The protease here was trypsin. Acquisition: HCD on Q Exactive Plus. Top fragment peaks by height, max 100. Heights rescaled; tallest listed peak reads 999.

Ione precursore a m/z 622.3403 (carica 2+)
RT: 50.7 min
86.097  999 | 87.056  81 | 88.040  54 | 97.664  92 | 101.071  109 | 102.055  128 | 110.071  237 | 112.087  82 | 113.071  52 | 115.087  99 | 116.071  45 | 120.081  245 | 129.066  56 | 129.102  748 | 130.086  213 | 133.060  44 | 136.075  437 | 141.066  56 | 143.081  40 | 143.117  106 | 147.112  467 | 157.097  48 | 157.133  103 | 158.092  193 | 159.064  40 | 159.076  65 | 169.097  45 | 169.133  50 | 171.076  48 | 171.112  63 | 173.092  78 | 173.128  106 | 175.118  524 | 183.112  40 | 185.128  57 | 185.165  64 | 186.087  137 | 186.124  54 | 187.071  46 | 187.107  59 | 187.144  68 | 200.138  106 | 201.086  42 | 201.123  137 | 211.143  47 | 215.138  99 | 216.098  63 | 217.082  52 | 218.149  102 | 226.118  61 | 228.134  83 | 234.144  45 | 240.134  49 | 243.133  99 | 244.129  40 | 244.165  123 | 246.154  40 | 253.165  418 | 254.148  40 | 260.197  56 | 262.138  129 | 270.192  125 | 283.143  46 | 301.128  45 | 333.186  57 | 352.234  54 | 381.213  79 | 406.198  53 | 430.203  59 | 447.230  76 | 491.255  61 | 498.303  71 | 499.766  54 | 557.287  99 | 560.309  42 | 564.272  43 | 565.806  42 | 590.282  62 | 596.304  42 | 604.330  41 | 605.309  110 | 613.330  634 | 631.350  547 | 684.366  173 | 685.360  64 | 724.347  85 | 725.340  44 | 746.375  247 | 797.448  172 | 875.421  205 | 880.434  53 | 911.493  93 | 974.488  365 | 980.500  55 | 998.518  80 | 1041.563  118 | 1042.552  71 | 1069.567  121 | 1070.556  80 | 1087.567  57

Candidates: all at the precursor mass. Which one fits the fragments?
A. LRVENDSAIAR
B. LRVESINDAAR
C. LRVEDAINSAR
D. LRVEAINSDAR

C. Matched ions (b and y): 11 for A, 11 for B, 19 for C and 11 for D.

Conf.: secure
Labelled peaks: {"175.118": "y1", "246.154": "y2", "333.186": "y3", "447.230": "y4", "560.309": "y5", "631.350": "y6", "746.375": "y7", "875.421": "y8", "974.488": "y9", "565.806": "y10^2", "270.192": "b2", "498.303": "b4", "613.330": "b5", "684.366": "b6", "797.448": "b7", "911.493": "b8", "998.518": "b9", "499.766": "b9^2", "1069.567": "b10", "158.092": "y1-17", "430.203": "y4-17", "557.287": "y10-17^2", "253.165": "b2-17", "352.234": "b3-17", "596.304": "b5-17", "980.500": "b9-18", "491.255": "b9-17^2", "1041.563": "a10", "141.066": "int(SA-18)", "157.133": "int(AI-28)", "159.076": "int(SA)", "185.128": "int(AI)", "187.071": "int(DA)", "200.138": "int(IN-28)", "228.134": "int(IN)", "86.097": "immonium L/I", "87.056": "immonium N", "88.040": "immonium D", "102.055": "immonium E", "112.087": "immonium R-17"}